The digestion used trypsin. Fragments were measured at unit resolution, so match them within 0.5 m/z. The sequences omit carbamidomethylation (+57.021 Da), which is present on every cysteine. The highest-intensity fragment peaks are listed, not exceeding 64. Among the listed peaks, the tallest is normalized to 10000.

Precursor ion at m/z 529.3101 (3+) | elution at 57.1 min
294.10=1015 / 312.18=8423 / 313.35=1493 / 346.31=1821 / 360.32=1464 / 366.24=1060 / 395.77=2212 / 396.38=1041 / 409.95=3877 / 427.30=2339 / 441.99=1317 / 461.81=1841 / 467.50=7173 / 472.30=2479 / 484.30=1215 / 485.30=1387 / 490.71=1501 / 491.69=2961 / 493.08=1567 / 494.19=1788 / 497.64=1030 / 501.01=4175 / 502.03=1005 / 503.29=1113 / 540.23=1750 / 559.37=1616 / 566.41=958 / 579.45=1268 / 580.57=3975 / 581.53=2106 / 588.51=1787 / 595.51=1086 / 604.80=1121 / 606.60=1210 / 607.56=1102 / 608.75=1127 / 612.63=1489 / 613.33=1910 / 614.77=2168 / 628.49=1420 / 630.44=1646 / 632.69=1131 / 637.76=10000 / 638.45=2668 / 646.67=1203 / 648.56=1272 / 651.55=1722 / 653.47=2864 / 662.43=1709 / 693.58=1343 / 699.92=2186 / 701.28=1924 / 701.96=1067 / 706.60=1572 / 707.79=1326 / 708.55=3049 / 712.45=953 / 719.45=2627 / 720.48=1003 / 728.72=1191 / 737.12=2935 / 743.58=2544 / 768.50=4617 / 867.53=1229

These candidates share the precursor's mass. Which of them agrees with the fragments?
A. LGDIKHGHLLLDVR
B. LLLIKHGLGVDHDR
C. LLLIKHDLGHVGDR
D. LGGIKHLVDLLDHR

Option D: LGGIKHLVDLLDHR. Per candidate, the matched b and y ions number 6 for A, 7 for B, 6 for C and 18 for D.

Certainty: 0.99
Fragment ions:
312.18 → y2
427.30 → y3
653.47 → y5
768.50 → y6
867.53 → y7
559.37 → y9^2
708.55 → y12^2
737.12 → y13^2
719.45 → b7
360.32 → b7^2
409.95 → b8^2
467.50 → b9^2
580.57 → b11^2
637.76 → b12^2
706.60 → b13^2
720.48 → b7 13C